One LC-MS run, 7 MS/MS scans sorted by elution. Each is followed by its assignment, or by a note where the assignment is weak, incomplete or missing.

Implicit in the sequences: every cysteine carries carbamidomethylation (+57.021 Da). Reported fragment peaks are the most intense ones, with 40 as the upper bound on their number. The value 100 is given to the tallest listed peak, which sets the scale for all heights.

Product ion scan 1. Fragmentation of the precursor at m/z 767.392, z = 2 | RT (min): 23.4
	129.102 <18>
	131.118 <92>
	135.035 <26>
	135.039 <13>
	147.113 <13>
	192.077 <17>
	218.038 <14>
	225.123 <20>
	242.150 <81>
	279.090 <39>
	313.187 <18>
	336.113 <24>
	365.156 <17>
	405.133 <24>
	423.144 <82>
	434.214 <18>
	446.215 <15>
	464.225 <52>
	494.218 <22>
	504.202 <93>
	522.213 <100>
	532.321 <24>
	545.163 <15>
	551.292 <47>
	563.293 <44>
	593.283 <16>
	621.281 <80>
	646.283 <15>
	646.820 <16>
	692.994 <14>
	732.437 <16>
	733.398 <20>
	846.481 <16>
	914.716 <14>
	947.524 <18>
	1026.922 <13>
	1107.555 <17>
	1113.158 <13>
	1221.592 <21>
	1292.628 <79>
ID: LQANCTNSITRQK (99%)
PTMs: only the fixed ones
Bond coverage: 8 of 12
Marked peaks:
mz,ion
129.102,y1-H2O
147.113,y1
225.123,b2-NH3
242.150,b2
313.187,b3
532.321,y4
646.820,y11 2+
732.437,y6
846.481,y7
947.524,y8
1107.555,y9
1221.592,y10
1292.628,y11

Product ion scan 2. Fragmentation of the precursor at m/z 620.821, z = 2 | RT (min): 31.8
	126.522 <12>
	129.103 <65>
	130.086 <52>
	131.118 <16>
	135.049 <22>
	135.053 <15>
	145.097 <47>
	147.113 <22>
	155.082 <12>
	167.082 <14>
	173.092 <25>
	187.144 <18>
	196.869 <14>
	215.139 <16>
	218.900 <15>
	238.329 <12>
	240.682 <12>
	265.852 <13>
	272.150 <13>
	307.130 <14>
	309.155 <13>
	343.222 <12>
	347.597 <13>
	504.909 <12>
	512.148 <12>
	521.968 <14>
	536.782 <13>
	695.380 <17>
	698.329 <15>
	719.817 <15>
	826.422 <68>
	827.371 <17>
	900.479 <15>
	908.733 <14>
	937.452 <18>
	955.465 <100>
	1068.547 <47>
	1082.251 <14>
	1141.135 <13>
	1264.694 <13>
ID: ATIEMTRYQK (99%)
PTMs: none
Bond coverage: 5 of 9
Marked peaks:
mz,ion
129.103,y1-H2O
130.086,y1-NH3
145.097,a2
147.113,y1
155.082,b2-H2O
173.092,b2
187.144,internal TI-CO
215.139,internal TI
695.380,y5
826.422,y6
937.452,y7-H2O
955.465,y7
1068.547,y8

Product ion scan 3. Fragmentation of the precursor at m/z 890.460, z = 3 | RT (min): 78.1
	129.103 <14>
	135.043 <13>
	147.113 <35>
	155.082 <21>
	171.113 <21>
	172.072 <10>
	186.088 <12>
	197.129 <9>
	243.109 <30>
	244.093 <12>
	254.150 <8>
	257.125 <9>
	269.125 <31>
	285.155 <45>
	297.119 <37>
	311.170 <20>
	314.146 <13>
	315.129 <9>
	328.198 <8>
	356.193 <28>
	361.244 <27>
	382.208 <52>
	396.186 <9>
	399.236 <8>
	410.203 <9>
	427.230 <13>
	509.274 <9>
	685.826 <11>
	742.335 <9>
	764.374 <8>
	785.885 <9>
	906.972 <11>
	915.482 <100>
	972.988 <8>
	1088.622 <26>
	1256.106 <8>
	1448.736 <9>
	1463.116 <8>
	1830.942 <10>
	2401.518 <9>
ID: LGNAAVAQDPGVQTSGDCRAQLVTLK (90%)
PTMs: only the fixed ones
Bond coverage: 10 of 25
Marked peaks:
mz,ion
129.103,y1-H2O
147.113,y1
155.082,internal PG
171.113,b2
172.072,internal GN
186.088,internal NA
243.109,internal GNA
244.093,internal QD
254.150,internal PGV
257.125,internal NAA
285.155,b3
314.146,internal GNAA
315.129,internal AQD
328.198,a4
356.193,b4
361.244,y3
382.208,internal PGVQ
399.236,a5
410.203,b5-NH3
427.230,b5
509.274,b6-NH3
906.972,y17-NH3 2+
915.482,y17 2+
972.988,y18 2+
1088.622,y9
1448.736,y13

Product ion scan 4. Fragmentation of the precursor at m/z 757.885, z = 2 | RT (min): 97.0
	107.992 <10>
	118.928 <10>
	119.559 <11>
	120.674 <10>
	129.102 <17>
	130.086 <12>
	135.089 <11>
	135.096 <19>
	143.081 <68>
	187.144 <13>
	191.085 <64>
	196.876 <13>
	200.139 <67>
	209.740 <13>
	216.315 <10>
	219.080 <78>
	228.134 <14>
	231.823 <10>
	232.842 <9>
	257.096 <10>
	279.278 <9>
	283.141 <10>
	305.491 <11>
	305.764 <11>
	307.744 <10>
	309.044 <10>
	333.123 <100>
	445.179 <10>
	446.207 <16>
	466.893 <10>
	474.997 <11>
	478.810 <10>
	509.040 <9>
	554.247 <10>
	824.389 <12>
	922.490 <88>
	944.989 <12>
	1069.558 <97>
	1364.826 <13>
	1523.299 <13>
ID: SMNIFGGFRQMVK (90%)
PTMs: none
Bond coverage: 4 of 12
Marked peaks:
mz,ion
129.102,y1-H2O
130.086,y1-NH3
191.085,a2
200.139,internal NI-CO
219.080,b2
228.134,internal NI
333.123,b3
446.207,b4
922.490,y8
1069.558,y9

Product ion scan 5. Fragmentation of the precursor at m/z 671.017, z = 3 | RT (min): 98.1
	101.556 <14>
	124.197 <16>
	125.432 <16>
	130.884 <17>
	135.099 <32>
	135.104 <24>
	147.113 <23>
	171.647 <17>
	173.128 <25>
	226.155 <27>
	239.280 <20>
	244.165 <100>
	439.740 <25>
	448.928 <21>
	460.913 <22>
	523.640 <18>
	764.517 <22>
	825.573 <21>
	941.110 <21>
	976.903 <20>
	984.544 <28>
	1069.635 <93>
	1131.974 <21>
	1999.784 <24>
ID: no reliable match

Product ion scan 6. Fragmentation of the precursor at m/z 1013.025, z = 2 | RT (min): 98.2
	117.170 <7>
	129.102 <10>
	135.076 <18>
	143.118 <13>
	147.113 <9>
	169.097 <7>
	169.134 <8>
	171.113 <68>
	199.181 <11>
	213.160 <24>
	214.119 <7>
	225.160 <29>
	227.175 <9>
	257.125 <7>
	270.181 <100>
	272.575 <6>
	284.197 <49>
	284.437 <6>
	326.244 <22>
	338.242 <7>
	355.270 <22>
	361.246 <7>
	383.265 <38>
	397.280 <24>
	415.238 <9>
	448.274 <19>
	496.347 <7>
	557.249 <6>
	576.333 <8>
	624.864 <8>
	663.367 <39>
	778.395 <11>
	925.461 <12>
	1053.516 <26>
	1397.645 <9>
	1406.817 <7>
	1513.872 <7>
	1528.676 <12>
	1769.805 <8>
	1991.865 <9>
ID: unknown

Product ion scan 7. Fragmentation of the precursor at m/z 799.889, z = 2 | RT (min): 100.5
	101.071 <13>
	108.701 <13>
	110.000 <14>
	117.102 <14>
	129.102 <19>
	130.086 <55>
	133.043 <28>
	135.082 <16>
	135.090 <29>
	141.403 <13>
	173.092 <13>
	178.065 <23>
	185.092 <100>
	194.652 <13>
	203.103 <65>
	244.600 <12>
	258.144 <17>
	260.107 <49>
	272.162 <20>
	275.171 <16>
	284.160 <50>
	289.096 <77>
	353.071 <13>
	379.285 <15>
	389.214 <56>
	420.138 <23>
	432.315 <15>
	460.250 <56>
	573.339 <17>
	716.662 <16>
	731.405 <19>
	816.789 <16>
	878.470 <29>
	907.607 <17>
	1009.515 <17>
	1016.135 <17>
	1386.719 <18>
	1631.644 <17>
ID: TTVCQMFSALANQK (99%)
PTMs: only the fixed ones
Bond coverage: 8 of 13
Marked peaks:
mz,ion
101.071,immonium Q
129.102,y1-H2O
130.086,y1-NH3
133.043,immonium C(cam)
185.092,b2-H2O
203.103,b2
258.144,y2-NH3
260.107,internal VC
272.162,internal SAL
275.171,y2
284.160,b3-H2O
289.096,internal CQ
389.214,y3
420.138,internal CQM
460.250,y4
573.339,y5
731.405,y7
878.470,y8
1009.515,y9

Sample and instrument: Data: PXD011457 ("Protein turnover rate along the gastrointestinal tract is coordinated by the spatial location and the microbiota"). Sample origin: Mus musculus. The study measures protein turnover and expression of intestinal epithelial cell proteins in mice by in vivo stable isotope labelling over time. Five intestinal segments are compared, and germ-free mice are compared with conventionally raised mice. Recorded for this sample: fraction: SAX fraction pH 11. Proteins were proteolysed with trypsin. Fragmented using HCD.